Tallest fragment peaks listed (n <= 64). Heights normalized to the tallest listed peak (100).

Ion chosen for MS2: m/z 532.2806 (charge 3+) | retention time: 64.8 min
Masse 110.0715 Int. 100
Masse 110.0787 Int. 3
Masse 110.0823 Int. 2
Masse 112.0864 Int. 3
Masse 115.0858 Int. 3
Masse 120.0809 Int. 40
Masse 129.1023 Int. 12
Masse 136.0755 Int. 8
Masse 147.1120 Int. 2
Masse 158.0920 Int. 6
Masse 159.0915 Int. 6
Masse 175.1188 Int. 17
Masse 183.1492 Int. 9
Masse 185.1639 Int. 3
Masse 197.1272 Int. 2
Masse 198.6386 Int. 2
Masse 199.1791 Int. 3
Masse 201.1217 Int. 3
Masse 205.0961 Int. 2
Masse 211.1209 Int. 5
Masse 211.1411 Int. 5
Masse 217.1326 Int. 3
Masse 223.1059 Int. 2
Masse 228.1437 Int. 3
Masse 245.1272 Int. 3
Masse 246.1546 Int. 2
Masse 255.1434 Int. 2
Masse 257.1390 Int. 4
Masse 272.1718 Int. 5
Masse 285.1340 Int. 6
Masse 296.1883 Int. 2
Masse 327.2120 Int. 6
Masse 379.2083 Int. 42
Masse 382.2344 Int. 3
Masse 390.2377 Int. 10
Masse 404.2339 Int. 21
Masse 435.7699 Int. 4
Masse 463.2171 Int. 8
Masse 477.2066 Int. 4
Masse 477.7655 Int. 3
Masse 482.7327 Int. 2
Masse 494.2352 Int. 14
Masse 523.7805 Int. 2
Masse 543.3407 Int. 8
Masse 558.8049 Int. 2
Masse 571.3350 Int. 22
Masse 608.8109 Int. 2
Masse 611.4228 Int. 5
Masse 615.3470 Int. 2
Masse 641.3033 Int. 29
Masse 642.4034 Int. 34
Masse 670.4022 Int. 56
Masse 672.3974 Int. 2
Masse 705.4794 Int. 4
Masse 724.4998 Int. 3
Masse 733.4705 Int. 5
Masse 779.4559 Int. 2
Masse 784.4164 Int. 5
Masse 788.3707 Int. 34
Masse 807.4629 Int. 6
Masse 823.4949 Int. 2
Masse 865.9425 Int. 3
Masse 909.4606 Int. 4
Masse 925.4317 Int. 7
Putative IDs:
1. ARVPFVHFFDGFR | almost certain
Mods: none
Formula: C78H107N21O16
Monoisotopic mass: 1593.8205 Da
Precursor error: -0.3 ppm
Bond coverage: 9 of 12
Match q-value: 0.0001
Residues the ladder does not order: A1-R2, P4-F5, G11-F12
Fragment ions: {"y1": 175.12, "y3": 379.21, "y4": 494.24, "y5": 641.30, "y6": 788.37, "y7": 925.43, "y7 2+": 463.22, "b2": 228.14, "b3": 327.21, "b5": 571.34, "b6": 670.40, "b7": 807.46, "b7 2+": 404.23, "b8 2+": 477.77, "b10 2+": 608.81, "y1-NH3": 158.09, "y4-NH3": 477.21, "b2-NH3": 211.12, "a5": 543.34, "a6": 642.40, "int(VP)": 197.13, "int(GF)": 205.10, "int(PF-CO)": 217.13, "int(PF)": 245.13, "int(HF-CO)": 257.14, "int(HF)": 285.13, "imm. H": 110.07, "imm. R-NH3": 112.09, "imm. F": 120.08}

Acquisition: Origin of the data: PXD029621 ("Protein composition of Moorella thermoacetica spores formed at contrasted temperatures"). Sampled organism(s): Moorella thermoacetica ATCC 39073. Recorded for this sample: strain: ATCC 39073; material: spores; treatment: sporulation at 55 °C; medium: meat liver agar; extract: total spore protein extract. The proteins underwent trypsin digestion. MS instrument: Exactive Plus | fragmentation: HCD.